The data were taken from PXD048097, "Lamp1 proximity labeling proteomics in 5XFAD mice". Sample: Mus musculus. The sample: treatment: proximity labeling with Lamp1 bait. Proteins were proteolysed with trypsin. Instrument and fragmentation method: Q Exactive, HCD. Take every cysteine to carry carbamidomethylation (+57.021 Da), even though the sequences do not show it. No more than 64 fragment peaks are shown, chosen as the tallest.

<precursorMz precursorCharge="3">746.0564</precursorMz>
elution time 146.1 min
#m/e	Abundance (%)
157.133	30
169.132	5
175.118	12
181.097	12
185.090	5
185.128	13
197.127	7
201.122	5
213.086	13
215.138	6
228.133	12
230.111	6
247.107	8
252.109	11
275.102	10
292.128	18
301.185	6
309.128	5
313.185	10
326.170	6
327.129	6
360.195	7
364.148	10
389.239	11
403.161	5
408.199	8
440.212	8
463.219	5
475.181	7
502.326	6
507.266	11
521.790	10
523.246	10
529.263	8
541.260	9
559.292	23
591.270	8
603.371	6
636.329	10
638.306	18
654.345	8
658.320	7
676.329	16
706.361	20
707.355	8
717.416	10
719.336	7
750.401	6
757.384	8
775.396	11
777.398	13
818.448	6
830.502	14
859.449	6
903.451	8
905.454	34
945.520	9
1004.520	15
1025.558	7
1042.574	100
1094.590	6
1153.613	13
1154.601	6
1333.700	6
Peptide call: AIQTDFVQYQPDLNTILEK - 0.99
Modified residues: none
Share of listed intensity explained: 57%
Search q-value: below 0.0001
From protein: Syntaphilin (Snph, Q80U23)
Organism: Mus musculus
Residues whose order the peaks leave open: A1-I2, T4-D5, Y9-Q10, L17-K19
Annotated peaks: y3 (389.239), y4 (502.326), y5 (603.371), y6 (717.416), y7 (830.502), y8 (945.520), y9 (1042.574), y9++ (521.790), y11 (1333.700), b2 (185.128), b3 (313.185), b5 (529.263), b6 (676.329), b7 (775.396), b8 (903.451), y9-NH3 (1025.558), y10-NH3 (1153.613), b6-H2O (658.320), b7-H2O (757.384), a2 (157.133), PD-CO internal (185.090), TI-H2O internal (197.127), PD internal (213.086), TI internal (215.138), VQ internal (228.133), QT internal (230.111), QY internal (292.128), PDL internal (326.170), TDF internal (364.148), PDLN internal (440.212), TDFV internal (463.219), PDLNT internal (541.260), PDLNTI internal (654.345)